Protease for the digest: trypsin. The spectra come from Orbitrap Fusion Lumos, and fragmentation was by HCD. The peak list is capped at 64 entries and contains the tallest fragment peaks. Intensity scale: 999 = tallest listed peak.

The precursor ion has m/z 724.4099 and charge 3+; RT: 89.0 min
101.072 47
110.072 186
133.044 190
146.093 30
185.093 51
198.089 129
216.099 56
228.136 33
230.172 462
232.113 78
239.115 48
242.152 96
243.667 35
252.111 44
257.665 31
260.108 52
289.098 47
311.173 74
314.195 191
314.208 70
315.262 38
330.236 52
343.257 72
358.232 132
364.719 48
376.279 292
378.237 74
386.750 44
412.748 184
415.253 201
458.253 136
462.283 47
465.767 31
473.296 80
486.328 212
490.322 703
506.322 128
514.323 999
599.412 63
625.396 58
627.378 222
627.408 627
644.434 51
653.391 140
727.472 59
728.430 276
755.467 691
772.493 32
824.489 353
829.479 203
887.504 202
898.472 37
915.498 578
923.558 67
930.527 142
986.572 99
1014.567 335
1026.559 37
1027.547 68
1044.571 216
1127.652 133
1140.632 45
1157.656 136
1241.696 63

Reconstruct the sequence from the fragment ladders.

Since the precursor at m/z 724.4099 has charge 3+, its neutral mass is 2170.208 Da.

y ladder, starting at 19.018 for water plus a proton, read from the C-terminus:
y1 376.279: +357.261 = K(+229.16)
y2 490.322: +114.043 = N
y3 627.378: +137.056 = H
y4 728.430: +101.052 = T
y5 829.479: +101.049 = T
y6 930.527: +101.048 = T
y7 1044.571: +114.044 = N
y8 1157.656: +113.085 = L/I
Intact peptide (MH+) less the final y ion: 1013.56 = a gap of unknown composition

b ions, from the N-terminus, starting at a proton (1.007):
b1 358.232: +357.225 = Q with the terminal +229.16
b2 415.253: +57.021 = G
b3 514.323: +99.070 = V
b4 627.408: +113.085 = L/I
b5 755.467: +128.059 = Q
b6 915.498: +160.031 = C(+57.02)
b7 1014.567: +99.069 = V
b8 1127.652: +113.085 = L/I
b9 1241.696: +114.044 = N

The peptide that matches is [TMT6plex]-QGVIQC[Carbamidomethyl]VLNTTTHNK[TMT6plex], with a calculated mass of 2170.193 Da. The mass differences alone cannot distinguish L from I.

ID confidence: high
Interpreted peaks: 514.32 is b3 | 490.32 is y2 | 755.47 is b5 | 627.41 is b4 | 915.50 is b6 | 230.17 is cleaved tag | 1014.57 is b7 | 376.28 is y1 | 728.43 is y4 | 627.38 is y3 | 1044.57 is y7 | 486.33 is a3 | 829.48 is y5 | 887.50 is a6 | 415.25 is b2 | 314.20 is y3 2+ | 133.04 is imm. C(cam) | 110.07 is imm. H | 930.53 is y6 | 1157.66 is y8 | 1127.65 is b8 | 358.23 is b1 | 198.09 is internal-NT-H2O | 986.57 is a7 | 242.15 is internal-IQ | 473.30 is y2-NH3 | 232.11 is internal-C[Carbamidomethyl]V-CO | 1027.55 is y7-NH3 | 1241.70 is b9 | 599.41 is a4 | 727.47 is a5 | 216.10 is internal-NT | 330.24 is a1 | 260.11 is internal-C[Carbamidomethyl]V | 364.72 is y4 2+ | 239.12 is internal-TH | 289.10 is internal-QC[Carbamidomethyl] | 101.07 is imm. Q | 1140.63 is y8-NH3 | 252.11 is internal-HN | 1026.56 is y7-H2O | 898.47 is b14 2+ | 228.14 is internal-LN | 465.77 is y6 2+